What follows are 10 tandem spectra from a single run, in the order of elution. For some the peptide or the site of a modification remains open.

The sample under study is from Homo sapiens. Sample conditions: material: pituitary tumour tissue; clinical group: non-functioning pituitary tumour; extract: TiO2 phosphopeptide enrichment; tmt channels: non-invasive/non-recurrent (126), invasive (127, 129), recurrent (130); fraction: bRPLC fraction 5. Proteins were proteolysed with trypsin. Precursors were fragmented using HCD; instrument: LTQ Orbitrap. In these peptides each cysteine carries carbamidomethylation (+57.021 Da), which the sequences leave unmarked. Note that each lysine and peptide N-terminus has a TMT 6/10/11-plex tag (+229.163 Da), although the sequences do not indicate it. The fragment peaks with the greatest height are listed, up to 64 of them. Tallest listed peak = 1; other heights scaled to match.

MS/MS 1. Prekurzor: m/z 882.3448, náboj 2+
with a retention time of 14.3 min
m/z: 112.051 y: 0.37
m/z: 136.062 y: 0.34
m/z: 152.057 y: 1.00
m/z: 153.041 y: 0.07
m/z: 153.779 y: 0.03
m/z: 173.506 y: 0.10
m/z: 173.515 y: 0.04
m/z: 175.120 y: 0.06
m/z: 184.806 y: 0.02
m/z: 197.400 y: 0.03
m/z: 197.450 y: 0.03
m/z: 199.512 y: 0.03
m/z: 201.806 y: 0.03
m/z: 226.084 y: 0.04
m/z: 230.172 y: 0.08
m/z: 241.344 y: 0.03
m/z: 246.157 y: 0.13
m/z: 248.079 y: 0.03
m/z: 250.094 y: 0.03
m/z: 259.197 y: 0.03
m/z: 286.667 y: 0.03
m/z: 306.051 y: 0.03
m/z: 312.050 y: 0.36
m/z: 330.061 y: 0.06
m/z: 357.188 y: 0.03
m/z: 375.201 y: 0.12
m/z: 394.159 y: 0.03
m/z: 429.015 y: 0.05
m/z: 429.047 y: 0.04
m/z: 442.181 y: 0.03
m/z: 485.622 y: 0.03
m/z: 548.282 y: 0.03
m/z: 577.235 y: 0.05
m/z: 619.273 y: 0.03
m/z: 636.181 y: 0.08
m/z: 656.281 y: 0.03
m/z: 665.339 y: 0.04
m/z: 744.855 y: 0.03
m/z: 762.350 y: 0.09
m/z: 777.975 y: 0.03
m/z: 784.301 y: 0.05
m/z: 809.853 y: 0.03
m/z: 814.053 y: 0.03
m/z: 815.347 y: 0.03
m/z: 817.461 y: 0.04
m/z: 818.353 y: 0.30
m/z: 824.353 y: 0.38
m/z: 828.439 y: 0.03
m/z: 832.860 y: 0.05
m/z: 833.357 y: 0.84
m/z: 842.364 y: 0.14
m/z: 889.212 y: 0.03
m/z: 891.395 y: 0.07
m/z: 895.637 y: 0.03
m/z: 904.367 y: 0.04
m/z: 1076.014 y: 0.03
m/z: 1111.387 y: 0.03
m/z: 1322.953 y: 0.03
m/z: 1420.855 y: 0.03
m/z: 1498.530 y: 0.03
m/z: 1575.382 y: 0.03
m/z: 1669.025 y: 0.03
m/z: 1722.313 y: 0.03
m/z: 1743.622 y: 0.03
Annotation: 175.12 = y(1) +R | 246.16 = y(2) +A | 375.20 = y(3) +E | 619.27 = y(5) +ED | 762.35 = b(6) | 891.40 = b(7) +E | 357.19 = y(3)-18 | 904.37 = y(8)-98 | 833.36 = prec-98(2+) | 230.17 = whole tag
ID: SGSGEDESS[Phospho]EDEAR (confidence 45%); SGSGEDES[Phospho]SEDEAR (confidence 40%)

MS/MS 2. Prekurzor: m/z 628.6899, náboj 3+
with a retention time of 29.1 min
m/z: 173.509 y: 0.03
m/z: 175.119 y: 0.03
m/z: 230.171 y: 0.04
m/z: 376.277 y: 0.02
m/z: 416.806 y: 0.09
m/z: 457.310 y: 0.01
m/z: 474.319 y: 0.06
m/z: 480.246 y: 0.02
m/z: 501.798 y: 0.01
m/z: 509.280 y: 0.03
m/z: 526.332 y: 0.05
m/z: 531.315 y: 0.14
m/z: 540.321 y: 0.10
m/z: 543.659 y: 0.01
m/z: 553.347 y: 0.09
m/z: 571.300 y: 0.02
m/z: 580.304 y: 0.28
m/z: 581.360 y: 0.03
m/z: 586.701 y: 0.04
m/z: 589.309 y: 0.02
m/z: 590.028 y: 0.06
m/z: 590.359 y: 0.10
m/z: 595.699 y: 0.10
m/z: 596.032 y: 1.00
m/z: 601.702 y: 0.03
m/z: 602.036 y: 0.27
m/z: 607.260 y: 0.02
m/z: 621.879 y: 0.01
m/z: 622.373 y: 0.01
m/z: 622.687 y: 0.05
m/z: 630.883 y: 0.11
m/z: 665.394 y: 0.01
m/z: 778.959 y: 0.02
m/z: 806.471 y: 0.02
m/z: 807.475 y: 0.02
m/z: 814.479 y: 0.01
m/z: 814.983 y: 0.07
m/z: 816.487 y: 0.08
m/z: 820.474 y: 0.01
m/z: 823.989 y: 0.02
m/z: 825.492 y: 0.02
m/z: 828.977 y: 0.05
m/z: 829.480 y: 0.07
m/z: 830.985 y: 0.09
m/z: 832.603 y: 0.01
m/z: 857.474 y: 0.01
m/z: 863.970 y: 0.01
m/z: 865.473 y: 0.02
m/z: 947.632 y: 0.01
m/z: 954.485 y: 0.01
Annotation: 376.28 = y(1) +K | 832.60 = y(3) +KV | 416.81 = y(3)(2+) | 947.63 = y(4) +D | 474.32 = y(4)(2+) | 630.88 = y(7)(2+) +PTD | 457.31 = b(2) +AR | 621.88 = y(7)-18(2+) | 622.37 = y(7)-17(2+) | 665.39 = y(8)-98(2+) | 526.33 = b(3)-98 | 954.49 = b(7)-98 | 596.03 = prec-98(3+) | 622.69 = prec-18(3+) | 230.17 = whole tag
ID: ARS[Phospho]PTDDKVK (confidence 95%)
Intensity explained: 44% | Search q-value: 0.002 | Residues the ladder does not order: A1-R2, P4-D6, K8-V9

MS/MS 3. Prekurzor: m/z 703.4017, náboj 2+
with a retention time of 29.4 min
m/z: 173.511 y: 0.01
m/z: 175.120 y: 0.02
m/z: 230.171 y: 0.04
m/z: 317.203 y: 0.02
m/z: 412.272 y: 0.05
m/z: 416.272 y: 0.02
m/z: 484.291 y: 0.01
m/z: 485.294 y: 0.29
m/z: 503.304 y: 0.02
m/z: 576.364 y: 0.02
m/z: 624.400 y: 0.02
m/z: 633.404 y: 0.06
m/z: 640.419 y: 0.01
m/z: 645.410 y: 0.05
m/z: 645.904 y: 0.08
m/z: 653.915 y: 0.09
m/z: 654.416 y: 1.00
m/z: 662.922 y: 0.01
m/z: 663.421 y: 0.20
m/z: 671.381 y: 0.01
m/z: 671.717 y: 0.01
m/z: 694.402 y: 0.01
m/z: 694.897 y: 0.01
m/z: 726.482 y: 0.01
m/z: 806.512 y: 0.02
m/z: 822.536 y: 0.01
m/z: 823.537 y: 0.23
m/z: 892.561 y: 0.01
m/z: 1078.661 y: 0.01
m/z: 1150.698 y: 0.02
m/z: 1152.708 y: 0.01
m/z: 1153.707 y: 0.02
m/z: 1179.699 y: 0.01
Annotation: 175.12 = y(1) +R | 726.48 = y(4) +PPK | 823.54 = y(5) +P | 412.27 = y(5)(2+) | 317.20 = b(1) +S | 416.27 = b(2) +V | 806.51 = y(5)-17 | 892.56 = y(6)-98 | 485.29 = b(3)-98 | 654.42 = prec-98(2+) | 694.40 = prec-18(2+) | 694.90 = prec-17(2+) | 230.17 = whole tag
ID: SVS[Phospho]PPPKR (confidence 99%)
Intensity explained: 71% | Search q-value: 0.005 | Residues the ladder does not order: P5-K7

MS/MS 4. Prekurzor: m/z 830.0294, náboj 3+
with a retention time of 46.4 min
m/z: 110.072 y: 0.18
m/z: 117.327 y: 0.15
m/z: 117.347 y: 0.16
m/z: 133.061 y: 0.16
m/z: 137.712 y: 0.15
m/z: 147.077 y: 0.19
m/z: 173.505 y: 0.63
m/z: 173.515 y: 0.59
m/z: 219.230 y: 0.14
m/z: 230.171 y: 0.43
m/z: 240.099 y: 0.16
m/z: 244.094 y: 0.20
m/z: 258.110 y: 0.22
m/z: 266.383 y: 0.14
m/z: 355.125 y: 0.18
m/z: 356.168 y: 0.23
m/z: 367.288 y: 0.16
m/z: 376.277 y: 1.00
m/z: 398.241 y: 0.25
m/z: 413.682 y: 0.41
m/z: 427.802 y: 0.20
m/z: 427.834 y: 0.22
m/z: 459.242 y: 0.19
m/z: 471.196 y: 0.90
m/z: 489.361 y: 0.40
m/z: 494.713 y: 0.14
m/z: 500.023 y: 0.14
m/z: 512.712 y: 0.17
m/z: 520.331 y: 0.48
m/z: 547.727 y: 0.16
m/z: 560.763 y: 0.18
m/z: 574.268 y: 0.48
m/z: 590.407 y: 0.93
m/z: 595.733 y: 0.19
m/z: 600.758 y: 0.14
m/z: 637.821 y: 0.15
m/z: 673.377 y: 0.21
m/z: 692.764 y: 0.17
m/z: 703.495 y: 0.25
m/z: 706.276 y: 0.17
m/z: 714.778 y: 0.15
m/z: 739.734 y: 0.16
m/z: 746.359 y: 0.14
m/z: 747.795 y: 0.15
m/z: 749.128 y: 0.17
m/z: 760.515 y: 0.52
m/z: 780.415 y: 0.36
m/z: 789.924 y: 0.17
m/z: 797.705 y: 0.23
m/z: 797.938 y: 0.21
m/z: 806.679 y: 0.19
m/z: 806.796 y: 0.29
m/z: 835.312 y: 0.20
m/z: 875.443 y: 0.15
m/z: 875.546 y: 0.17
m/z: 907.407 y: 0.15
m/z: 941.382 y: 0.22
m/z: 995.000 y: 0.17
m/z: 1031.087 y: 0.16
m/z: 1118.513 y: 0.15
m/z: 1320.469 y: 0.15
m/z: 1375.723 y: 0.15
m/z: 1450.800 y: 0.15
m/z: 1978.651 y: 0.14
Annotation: 376.28 = y(1) +K | 489.36 = y(2) +L | 590.41 = y(3) +T | 703.50 = y(4) +L | 760.52 = y(5) +G | 875.55 = y(6) +D | 459.24 = b(3) +GGD | 574.27 = b(4) +D | 356.17 = b(5)(2+) +H | 413.68 = b(6)(2+) +D | 941.38 = b(7) +D | 471.20 = b(7)(2+) | 512.71 = b(8)-98(2+) | 714.78 = b(12)-98(2+) | 110.07 = imm(H) | 230.17 = whole tag
ID: GGDDHDDT[Phospho]SDSDSDGLTLK (confidence 60%); GGDDHDDTSDS[Phospho]DSDGLTLK (confidence 20%); GGDDHDDTS[Phospho]DSDSDGLTLK (confidence 15%)

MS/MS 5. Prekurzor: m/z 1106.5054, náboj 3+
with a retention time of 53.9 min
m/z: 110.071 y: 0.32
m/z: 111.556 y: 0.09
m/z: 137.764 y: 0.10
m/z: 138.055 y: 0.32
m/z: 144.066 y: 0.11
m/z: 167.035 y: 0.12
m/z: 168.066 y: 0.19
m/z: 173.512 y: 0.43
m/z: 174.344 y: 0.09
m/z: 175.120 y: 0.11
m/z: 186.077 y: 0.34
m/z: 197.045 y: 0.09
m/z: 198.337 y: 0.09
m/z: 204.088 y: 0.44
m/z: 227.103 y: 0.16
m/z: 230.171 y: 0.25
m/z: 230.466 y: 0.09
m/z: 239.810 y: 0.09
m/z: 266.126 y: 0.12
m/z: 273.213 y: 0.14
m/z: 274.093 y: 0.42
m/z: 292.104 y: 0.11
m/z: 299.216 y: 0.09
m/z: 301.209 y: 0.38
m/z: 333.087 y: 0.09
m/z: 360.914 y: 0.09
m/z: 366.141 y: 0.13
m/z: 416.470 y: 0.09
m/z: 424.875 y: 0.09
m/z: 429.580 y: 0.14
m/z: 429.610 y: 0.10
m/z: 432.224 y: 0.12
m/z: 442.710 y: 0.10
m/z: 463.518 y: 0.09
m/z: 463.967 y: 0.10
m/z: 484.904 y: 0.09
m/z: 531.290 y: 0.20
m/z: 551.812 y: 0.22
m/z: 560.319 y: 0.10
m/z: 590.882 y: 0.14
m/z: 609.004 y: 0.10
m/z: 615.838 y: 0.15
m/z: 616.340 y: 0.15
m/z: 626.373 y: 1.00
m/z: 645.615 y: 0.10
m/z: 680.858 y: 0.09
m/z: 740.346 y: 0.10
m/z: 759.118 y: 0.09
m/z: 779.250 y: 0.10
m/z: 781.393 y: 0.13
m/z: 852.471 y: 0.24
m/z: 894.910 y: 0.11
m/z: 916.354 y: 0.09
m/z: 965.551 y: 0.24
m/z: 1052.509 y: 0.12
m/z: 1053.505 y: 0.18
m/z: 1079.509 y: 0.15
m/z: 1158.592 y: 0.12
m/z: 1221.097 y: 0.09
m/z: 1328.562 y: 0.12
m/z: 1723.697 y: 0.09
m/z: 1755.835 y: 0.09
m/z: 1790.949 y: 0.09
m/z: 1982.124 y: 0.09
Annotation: 175.12 = y(1) +R | 432.22 = y(3) +QE | 531.29 = y(4) +V | 301.21 = b(1) +A | 626.37 = b(4) +PLD | 852.47 = b(6) +PE | 965.55 = b(7) +L | 551.81 = b(8)(2+) +H | 615.84 = b(9)(2+) +Q | 781.39 = b(12)(2+) +ESD | 273.21 = a(1) | 110.07 = imm(H) | 230.17 = whole tag | 616.34 = b(9)(2+) M+1
ID: APLDPELHQESDM[Oxidation]EFNNTTQEDVQER (confidence 90%)
Intensity explained: 35% | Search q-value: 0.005 | Residues the ladder does not order: P2-D4, P5-E6, E10-D12, M13-D22, Q24-E25

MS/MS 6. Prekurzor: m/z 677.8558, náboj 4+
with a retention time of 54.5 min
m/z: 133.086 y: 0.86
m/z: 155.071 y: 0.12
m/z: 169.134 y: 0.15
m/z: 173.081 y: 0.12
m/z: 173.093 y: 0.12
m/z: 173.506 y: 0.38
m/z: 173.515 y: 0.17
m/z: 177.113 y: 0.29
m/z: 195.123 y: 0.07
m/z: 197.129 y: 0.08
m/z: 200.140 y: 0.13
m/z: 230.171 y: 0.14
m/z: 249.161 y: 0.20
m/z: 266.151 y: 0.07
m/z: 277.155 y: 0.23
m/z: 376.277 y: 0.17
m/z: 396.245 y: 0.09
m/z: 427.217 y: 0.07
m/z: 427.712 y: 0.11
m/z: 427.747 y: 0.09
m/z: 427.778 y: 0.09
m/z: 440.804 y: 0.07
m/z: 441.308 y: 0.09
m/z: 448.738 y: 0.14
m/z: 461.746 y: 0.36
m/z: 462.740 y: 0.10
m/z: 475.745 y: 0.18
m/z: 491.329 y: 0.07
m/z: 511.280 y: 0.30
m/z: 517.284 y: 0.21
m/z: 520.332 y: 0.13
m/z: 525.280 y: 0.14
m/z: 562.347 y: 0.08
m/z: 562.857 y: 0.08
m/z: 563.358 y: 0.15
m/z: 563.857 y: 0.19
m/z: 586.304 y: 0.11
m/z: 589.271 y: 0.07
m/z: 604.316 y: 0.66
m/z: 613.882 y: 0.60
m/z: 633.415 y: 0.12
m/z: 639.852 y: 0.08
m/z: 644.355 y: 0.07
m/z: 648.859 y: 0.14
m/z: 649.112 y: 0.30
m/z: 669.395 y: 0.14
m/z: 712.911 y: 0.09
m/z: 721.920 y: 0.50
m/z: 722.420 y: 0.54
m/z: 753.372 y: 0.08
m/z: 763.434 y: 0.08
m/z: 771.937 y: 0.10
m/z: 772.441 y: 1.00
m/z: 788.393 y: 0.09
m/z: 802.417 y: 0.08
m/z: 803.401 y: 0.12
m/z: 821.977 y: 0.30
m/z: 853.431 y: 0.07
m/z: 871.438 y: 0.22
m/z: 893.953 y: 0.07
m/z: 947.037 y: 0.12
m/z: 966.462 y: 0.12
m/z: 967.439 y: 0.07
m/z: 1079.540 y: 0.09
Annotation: 376.28 = y(1) +K | 440.80 = y(3)(2+) +FK | 491.33 = y(4)(2+) +T | 563.36 = y(6)(2+) +GS | 613.88 = y(7)(2+) +T | 721.92 = y(9)(2+) +SE | 772.44 = y(10)(2+) +T | 821.98 = y(11)(2+) +V | 517.28 = b(3) +SAE | 604.32 = b(4) +S | 802.42 = b(6) +PT | 669.40 = y(8)-18(2+) | 712.91 = y(9)-18(2+) | 763.43 = y(10)-18(2+) | 586.30 = b(4)-18 | 871.44 = b(7)-98 | 230.17 = whole tag | 563.86 = y(6)(2+) M+1 | 722.42 = y(9)(2+) M+1
ID: SAESPTS[Phospho]PVTSETGSTFKK (confidence 98%)
Intensity explained: 44% | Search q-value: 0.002 | Residues the ladder does not order: S1-E3, P5-T6, S7-P8, S11-E12, G14-S15, F17-K18

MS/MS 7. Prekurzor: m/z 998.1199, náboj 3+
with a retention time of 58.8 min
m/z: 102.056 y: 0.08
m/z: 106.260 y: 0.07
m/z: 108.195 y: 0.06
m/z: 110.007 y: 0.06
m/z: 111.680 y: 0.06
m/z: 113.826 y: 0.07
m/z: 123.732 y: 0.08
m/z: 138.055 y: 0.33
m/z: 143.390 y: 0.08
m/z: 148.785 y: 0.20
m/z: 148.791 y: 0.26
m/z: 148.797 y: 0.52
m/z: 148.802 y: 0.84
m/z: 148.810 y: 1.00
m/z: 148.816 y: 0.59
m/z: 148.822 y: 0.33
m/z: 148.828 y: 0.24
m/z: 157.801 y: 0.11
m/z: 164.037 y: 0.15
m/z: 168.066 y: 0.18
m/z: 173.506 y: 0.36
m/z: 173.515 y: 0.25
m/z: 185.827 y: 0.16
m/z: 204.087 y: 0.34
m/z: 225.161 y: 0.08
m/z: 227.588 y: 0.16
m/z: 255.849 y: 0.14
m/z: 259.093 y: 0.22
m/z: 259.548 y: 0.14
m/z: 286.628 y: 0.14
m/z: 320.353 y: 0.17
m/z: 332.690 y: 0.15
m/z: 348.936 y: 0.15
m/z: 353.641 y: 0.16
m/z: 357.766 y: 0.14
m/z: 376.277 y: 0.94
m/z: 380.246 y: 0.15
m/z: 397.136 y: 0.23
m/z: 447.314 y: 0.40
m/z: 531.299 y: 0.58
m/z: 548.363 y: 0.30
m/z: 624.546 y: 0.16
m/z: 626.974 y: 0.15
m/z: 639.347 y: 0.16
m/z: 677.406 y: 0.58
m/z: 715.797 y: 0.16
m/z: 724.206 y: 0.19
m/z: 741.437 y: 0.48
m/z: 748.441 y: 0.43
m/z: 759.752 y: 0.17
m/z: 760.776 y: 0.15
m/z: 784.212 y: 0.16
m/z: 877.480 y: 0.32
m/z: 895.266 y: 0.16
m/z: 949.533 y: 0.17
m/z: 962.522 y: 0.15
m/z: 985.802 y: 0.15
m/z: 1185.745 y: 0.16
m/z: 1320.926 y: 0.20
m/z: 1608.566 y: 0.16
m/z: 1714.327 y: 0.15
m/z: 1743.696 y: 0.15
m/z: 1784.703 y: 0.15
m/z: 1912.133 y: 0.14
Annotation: 376.28 = y(1) +K | 447.31 = y(2) +A | 548.36 = y(3) +T | 677.41 = y(4) +E | 748.44 = y(5) +A | 877.48 = y(6) +E | 531.30 = b(3) +VSD | 741.44 = b(5) +PI | 102.06 = imm(E)
ID: VSDPIS[Phospho]TSESSEEEEEAEAETAK (confidence 50%); VSDPIST[Phospho]SESSEEEEEAEAETAK (confidence 20%); VSDPISTS[Phospho]ESSEEEEEAEAETAK (confidence 15%)

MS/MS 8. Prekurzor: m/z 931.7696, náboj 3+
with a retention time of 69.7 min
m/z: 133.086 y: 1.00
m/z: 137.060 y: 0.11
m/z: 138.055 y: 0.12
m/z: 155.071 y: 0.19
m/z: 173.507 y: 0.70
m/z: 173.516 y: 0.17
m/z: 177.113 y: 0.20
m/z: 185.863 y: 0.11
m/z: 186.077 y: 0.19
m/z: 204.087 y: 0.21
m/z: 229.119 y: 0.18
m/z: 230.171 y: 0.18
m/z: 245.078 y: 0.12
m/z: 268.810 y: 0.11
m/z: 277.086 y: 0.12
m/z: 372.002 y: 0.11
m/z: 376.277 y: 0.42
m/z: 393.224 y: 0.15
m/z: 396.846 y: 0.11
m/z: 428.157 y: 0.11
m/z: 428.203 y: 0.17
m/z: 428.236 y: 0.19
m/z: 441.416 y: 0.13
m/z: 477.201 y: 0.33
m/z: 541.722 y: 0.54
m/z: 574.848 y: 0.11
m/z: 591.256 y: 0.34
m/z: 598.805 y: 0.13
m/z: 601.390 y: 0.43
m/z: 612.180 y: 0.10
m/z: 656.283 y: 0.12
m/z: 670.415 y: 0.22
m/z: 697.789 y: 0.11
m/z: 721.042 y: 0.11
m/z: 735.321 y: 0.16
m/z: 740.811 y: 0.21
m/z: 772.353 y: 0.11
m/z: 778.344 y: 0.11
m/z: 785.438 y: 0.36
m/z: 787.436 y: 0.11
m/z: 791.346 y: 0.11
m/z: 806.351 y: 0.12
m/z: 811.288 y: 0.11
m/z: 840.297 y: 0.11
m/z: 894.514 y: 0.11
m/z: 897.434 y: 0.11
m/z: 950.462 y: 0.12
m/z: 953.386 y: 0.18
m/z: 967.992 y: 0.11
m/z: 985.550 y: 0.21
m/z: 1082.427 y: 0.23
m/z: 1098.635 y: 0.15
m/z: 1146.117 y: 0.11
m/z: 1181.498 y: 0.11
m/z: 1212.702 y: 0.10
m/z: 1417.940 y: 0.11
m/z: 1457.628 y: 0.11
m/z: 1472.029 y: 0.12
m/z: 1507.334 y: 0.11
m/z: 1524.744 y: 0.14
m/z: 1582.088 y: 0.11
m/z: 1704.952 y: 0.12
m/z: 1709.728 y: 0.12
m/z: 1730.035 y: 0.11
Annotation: 376.28 = y(1) +K | 601.39 = y(3) +PQ | 598.81 = y(8)(2+) | 735.32 = b(4) | 806.35 = b(5) +A | 953.39 = b(6) +M[Oxidation] | 1082.43 = b(7) +E | 1181.50 = b(8) +V | 670.42 = y(4)-98 | 785.44 = y(5)-98 | 393.22 = y(5)-98(2+) | 985.55 = y(7)-98 | 1098.64 = y(8)-98 | 230.17 = whole tag
ID: ECSEAM[Oxidation]EVETSVISIDS[Phospho]PQK (confidence 99%)
Intensity explained: 26% | Residues the ladder does not order: E1-E4, E9-V12, I13-S17, P18-Q19

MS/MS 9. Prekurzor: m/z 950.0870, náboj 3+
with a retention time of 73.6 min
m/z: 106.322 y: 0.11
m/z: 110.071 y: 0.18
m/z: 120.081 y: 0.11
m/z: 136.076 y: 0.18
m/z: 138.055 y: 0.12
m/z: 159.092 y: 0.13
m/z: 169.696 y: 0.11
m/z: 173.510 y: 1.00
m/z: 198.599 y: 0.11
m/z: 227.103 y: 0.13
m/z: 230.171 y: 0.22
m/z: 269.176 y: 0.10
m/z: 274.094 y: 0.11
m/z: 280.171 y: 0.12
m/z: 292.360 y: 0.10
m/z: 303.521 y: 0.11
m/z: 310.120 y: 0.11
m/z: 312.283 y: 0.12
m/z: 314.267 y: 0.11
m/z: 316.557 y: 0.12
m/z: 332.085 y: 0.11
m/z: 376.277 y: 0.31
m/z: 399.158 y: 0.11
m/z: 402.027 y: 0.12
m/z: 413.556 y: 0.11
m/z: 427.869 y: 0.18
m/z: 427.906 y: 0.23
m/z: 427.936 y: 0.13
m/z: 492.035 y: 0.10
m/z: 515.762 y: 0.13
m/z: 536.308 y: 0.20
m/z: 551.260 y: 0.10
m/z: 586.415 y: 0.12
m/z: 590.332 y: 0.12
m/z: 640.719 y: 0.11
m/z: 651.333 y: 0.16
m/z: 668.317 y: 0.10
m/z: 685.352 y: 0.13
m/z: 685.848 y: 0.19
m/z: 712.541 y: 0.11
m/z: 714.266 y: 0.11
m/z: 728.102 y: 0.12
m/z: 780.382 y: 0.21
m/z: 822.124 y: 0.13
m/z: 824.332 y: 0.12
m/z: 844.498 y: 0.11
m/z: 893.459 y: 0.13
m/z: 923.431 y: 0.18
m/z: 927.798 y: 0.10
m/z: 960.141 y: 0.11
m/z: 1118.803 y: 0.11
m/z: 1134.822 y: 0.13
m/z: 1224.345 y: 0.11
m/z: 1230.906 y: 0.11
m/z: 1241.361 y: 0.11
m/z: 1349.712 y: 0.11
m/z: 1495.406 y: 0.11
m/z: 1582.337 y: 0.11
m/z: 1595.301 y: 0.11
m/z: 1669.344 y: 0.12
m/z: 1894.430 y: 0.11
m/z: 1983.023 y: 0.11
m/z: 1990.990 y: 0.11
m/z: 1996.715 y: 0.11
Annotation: 376.28 = y(1) +K | 536.31 = y(2) +C | 651.33 = y(3) +D | 780.38 = y(4) +E | 893.46 = y(5) +L | 515.76 = y(6)(2+) +H | 685.35 = y(9)(2+) +PEI | 110.07 = imm(H) | 136.08 = imm(Y) | 159.09 = imm(W) | 230.17 = whole tag | 685.85 = y(9)(2+) M+1
ID: GY[Phospho]TSDDDTWEPEIHLEDCK (confidence 50%); GYTS[Phospho]DDDTWEPEIHLEDCK (confidence 25%); GYT[Phospho]SDDDTWEPEIHLEDCK (confidence 10%); GYTSDDDT[Phospho]WEPEIHLEDCK (confidence 5%)

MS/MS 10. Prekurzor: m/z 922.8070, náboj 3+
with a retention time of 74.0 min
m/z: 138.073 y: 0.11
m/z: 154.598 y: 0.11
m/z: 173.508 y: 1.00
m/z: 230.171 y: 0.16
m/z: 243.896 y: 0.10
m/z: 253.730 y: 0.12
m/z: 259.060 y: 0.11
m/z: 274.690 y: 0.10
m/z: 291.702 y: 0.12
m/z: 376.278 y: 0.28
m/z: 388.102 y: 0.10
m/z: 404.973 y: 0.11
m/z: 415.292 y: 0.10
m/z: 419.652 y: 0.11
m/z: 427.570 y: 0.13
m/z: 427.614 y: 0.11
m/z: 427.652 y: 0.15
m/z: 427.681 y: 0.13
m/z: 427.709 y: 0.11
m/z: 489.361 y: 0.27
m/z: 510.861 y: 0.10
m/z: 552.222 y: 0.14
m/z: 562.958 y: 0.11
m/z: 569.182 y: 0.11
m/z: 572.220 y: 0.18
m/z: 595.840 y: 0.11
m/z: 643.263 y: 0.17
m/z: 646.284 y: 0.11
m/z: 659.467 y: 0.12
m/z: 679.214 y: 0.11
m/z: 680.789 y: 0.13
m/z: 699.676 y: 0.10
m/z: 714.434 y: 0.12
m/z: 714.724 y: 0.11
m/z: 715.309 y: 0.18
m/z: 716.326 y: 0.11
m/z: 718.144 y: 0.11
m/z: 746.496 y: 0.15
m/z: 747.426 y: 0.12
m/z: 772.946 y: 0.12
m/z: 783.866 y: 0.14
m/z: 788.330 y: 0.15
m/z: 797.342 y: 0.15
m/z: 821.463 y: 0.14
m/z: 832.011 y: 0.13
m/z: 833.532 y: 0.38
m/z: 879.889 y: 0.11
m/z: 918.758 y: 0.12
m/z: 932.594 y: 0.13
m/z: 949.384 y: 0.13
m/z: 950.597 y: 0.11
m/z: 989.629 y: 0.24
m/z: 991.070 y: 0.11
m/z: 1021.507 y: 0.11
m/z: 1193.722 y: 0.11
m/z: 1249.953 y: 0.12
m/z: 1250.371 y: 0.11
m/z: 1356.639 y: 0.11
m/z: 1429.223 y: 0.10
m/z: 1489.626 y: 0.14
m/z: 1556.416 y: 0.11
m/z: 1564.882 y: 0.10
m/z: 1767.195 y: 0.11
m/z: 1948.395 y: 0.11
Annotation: 376.28 = y(1) +K | 489.36 = y(2) +L | 659.47 = y(4) +GL | 746.50 = y(5) +S | 833.53 = y(6) +S | 932.59 = y(7) +V | 989.63 = y(8) +G | 646.28 = b(11)(2+) | 797.34 = b(14)(2+) +SSQ | 552.22 = b(9)-18(2+) | 680.79 = b(12)-18(2+) | 788.33 = b(14)-18(2+) | 783.87 = b(15)-98(2+) | 230.17 = whole tag
ID: AHDS[Phospho]AGEGSLGSSQALGVSSGLLK (confidence 40%); AHDSAGEGS[Phospho]LGSSQALGVSSGLLK (confidence 40%)